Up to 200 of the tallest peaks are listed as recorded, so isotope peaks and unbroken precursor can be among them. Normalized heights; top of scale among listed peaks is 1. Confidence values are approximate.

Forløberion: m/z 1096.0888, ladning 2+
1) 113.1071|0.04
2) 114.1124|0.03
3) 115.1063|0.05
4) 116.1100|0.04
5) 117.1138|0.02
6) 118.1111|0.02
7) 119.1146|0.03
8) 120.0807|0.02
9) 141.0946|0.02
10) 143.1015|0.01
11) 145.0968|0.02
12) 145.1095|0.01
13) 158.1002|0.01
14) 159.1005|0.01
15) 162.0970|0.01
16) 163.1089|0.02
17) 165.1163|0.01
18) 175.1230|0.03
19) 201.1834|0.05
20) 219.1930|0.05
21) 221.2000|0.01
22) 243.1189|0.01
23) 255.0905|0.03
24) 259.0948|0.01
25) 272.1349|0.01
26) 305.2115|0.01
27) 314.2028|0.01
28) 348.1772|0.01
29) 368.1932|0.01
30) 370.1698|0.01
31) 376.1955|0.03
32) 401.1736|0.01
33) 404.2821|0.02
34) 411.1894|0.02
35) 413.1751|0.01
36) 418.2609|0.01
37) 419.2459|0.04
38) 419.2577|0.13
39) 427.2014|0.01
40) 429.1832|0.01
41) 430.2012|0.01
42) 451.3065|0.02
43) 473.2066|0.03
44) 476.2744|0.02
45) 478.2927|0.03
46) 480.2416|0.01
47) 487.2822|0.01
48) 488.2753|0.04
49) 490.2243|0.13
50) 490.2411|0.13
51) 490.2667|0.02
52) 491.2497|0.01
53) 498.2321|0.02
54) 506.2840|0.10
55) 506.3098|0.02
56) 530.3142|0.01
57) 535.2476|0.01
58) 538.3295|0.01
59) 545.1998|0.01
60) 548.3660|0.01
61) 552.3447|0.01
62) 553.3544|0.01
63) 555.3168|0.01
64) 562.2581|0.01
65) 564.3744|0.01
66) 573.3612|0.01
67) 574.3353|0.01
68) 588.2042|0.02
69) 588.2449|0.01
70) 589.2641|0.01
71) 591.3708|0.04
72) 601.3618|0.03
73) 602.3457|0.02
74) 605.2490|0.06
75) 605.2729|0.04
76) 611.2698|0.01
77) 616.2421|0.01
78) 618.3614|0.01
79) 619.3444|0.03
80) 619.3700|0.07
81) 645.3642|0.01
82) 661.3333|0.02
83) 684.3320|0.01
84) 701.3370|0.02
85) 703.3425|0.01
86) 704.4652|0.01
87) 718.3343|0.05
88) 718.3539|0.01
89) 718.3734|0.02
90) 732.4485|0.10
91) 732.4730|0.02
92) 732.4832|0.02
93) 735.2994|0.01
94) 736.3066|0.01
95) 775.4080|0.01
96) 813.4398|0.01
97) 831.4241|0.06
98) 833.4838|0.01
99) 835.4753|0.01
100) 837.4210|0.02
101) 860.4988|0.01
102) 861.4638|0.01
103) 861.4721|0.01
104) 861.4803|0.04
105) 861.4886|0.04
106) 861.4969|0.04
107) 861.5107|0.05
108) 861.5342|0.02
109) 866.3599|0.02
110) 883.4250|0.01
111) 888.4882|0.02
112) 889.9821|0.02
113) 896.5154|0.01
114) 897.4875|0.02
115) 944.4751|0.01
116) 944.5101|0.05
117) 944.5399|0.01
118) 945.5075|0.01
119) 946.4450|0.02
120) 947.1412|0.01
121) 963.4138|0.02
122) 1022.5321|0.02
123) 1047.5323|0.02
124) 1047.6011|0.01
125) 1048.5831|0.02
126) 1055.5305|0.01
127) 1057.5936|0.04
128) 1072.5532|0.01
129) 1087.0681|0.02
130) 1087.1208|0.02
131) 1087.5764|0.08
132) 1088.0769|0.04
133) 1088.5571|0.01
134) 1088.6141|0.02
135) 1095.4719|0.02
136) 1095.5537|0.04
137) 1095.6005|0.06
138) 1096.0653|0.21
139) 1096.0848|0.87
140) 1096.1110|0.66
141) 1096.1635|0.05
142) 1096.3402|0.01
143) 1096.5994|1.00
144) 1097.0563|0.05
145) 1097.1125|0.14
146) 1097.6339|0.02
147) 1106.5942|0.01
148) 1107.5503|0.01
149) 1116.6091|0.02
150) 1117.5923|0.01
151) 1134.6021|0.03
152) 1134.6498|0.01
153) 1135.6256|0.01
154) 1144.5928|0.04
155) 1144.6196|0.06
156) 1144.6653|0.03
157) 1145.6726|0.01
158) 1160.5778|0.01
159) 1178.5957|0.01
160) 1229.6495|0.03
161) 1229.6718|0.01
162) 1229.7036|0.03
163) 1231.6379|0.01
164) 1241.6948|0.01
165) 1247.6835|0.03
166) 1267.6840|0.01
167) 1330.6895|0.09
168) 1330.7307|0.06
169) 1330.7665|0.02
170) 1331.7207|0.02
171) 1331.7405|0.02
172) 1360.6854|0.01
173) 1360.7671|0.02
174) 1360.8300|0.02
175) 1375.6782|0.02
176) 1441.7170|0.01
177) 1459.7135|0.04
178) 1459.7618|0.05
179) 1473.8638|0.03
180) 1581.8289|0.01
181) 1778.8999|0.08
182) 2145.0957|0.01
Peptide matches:
  (+304.21)-NSILEWSILLIDNSNR (confidence 99%)
Elemental formula: C90[13C]7H159N26[15N]O30; Calculated monoisotopic mass: 2190.1951 Da; Matched intensity: 25%; Backbone bonds with an ion: 13 of 15; Order taken from the database: S14-R16
Fragment annotation:
* 490.2411 = y4
* 419.2577 = b1
* 506.2840 = b2
* 732.4485 = b4
* 1087.5764 = precursor-NH3 2+
* 619.3700 = b3
* 831.4241 = y7
* 1330.7307 = y11
* 1144.6196 = y10
* 718.3343 = y6
* 115.1063 = reporter ion
* 1459.7618 = y12
* 944.5101 = y8
* 861.4969 = b5
* 591.3708 = a3
* 605.2729 = y5
* 1057.5936 = y9
* 1088.0769 = precursor-NH3 2+ isotope
* 488.2753 = b2-H2O
* 113.1071 = reporter ion
* 116.1100 = reporter ion
* 1134.6021 = b7
* 114.1124 = reporter ion
* 601.3618 = b3-H2O
* 478.2927 = a2
* 1473.8638 = b10
* 1247.6835 = b8
* 376.1955 = y3
* 119.1146 = reporter ion
* 1229.7036 = b8-H2O
* 473.2066 = y4-NH3
* 118.1111 = reporter ion
* 117.1138 = reporter ion
* 1087.1208 = precursor-H2O 2+
* 1360.7671 = b9
* 602.3457 = b3-NH3
* 1116.6091 = b7-H2O
* 1331.7405 = y11 isotope
* 305.2115 = cleaved tag
* 1441.7170 = y12-H2O
* 272.1349 = y2-NH3
* 588.2449 = y5-NH3
* 1117.5923 = b7-NH3
* 945.5075 = y8 isotope
* 314.2028 = internal SIL

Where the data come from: Sample species: Arachis hypogaea. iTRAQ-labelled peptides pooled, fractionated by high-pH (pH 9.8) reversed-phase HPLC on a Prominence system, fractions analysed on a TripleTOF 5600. The sample: run type: fraction series; material: shell; extract: high-pH reversed-phase peptide fraction; itraq channels: mixed treatment conditions. For digestion, trypsin was used. The spectra were recorded on TripleTOF 5600.